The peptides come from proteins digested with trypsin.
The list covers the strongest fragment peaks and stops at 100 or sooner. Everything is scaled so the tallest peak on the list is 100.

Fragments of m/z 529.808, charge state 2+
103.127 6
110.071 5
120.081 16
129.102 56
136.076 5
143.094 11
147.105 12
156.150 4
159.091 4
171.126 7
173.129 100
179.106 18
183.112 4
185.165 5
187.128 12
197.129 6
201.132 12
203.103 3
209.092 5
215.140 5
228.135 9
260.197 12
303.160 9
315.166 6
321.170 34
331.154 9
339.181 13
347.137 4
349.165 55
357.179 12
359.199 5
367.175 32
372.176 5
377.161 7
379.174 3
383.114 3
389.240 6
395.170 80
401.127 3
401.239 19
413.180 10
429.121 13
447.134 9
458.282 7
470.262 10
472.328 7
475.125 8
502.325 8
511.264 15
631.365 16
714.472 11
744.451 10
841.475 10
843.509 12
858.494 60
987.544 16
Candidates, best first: {"TVNIELELK": "secure, 99%"}
Mods: none
Theoretical neutral mass: 1057.6019 Da
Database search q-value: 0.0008
Precursor neutral mass: 1057.601 Da
Annotated peaks: y2 = 260.197; y3 = 389.240; y4 = 502.325; y5 = 631.365; y6 = 744.451; y7 = 858.494; b3 = 315.166; y1-H2O = 129.102; y7-NH3 = 841.475; b2-H2O = 183.112; a2 = 173.129; internal-NIE = 357.179; internal-ELE = 372.176; internal-NIEL = 470.262